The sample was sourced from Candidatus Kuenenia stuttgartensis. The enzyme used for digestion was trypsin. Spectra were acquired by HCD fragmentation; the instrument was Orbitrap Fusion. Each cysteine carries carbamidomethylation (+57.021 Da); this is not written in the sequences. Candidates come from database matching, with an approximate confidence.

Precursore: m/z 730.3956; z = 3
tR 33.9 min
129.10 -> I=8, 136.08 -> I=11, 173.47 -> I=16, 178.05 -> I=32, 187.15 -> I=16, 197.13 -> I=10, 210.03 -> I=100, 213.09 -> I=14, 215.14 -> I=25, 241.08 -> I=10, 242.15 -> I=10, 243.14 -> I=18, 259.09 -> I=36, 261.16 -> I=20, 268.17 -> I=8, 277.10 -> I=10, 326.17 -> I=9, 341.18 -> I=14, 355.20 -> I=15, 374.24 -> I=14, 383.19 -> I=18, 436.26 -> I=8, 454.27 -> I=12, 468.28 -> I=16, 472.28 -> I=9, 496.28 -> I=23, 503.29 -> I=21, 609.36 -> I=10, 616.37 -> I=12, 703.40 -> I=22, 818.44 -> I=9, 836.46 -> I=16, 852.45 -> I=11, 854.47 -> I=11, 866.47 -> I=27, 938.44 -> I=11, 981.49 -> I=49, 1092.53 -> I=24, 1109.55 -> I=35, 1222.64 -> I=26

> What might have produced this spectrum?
{"ITASVPDLGILQDYSLELNK": 0.99}

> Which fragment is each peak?
261.16,y2
374.24,y3
503.29,y4
616.37,y5
703.40,y6
866.47,y7
981.49,y8
1109.55,y9
1222.64,y10
215.14,b2
472.28,b5
854.47,b9
129.10,y1-H2O
1092.53,y9-NH3
197.13,b2-H2O
268.17,b3-H2O
355.20,b4-H2O
454.27,b5-H2O
836.46,b9-H2O
187.15,a2
213.09,PD internal
242.15,LQ internal
243.14,LE internal
326.17,PDL internal
383.19,PDLG internal
496.28,PDLGI internal
609.36,PDLGIL internal
136.08,Imm-Y

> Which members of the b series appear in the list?
b2, b5 and b9.

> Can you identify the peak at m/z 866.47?
The ion at m/z 866.47 is y7, corresponding to the last 7 residues (YSLELNK), charge 1+.

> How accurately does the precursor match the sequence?
The m/z should be 730.3948 in theory, so the error is +1.0 ppm.